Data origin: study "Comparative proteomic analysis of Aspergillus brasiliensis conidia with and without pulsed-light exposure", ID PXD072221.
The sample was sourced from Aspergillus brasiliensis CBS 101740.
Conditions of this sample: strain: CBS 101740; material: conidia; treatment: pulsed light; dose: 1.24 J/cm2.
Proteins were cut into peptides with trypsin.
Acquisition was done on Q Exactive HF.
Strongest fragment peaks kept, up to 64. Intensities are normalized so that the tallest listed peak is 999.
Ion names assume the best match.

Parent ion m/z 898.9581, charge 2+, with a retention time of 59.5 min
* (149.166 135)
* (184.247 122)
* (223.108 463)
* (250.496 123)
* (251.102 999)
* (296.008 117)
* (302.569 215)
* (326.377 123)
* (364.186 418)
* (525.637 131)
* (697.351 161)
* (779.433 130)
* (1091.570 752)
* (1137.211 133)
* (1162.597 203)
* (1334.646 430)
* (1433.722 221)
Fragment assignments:
223.108 a2
251.102 b2
364.186 b3
779.433 y7
1091.570 y10
1162.597 y11
1334.646 y13
1433.722 y14
Putative IDs:
1) SYIVGDAPSQADVVTFK | fairly confident, 90%
PTMs: none | Chemical formula: C81H125N19O27 | Theoretical neutral mass: 1795.8992 Da | Intensity explained: 74% | Bond coverage: 6 of 16 | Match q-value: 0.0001 | From protein: Elongation factor 1-beta (ASPBRDRAFT_120976, A0A1L9UQJ0)